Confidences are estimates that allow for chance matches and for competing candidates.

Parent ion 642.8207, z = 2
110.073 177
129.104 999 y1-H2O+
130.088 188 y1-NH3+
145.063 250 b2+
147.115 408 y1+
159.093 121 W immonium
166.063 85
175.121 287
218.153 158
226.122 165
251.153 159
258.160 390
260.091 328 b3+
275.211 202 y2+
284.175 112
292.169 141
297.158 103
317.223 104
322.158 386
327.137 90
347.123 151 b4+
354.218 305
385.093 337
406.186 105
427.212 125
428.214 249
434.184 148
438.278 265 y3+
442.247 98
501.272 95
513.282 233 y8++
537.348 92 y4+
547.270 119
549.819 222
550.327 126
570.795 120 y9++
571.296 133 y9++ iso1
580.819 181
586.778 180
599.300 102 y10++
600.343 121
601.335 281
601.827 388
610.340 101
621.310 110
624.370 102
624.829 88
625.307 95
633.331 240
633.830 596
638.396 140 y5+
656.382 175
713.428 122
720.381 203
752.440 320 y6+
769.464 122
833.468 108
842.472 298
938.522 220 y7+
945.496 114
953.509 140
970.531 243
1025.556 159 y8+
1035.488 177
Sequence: SGDSWNTVYKK - 0.99
Mods: none | Chemical formula: C57H85N15O19 | Backbone bonds with an ion: 10 of 10 | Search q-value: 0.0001

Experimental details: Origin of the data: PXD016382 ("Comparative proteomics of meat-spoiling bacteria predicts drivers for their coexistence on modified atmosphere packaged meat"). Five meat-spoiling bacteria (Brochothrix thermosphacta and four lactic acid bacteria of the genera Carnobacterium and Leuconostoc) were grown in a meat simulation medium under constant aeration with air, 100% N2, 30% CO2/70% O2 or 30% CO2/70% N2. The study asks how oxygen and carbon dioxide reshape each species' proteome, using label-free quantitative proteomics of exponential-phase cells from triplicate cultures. Sample details: material: bacterial cells; medium: meat simulation medium; time: exponential growth phase. The enzyme used for digestion was trypsin. Mass spectrometer: Q Exactive HF-X. Fragmentation method: HCD.